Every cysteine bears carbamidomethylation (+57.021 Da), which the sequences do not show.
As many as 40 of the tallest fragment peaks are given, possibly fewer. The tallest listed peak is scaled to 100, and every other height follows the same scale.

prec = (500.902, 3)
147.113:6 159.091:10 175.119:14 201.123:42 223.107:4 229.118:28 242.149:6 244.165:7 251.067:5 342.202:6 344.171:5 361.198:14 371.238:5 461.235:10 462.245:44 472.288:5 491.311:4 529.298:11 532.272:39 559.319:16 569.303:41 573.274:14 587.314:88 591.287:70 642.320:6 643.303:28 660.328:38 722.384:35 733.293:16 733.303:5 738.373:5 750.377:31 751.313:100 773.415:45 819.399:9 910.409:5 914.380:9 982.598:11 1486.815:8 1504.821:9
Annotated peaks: 175.119 [y1] | 361.198 [y2] | 462.245 [y3] | 591.287 [y4] | 751.313 [y5] | 914.380 [y6] | 371.238 [b3] | 587.314 [b5] | 750.377 [b6] | 910.409 [b7] | 344.171 [y2-NH3] | 573.274 [y4-H2O] | 733.303 [y5-H2O] | 569.303 [b5-H2O] | 559.319 [a5] | 722.384 [a6] | 159.091 [W immonium]
What it could be:
1. RLTESYCETWR (0.99)
Explained intensity: 59%
Bonds covered: 7 of 10

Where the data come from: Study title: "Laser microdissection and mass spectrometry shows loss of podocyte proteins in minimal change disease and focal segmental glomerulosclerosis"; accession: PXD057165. Sample source (organism): Homo sapiens. Digested with trypsin. Note that the instrument was Q Exactive.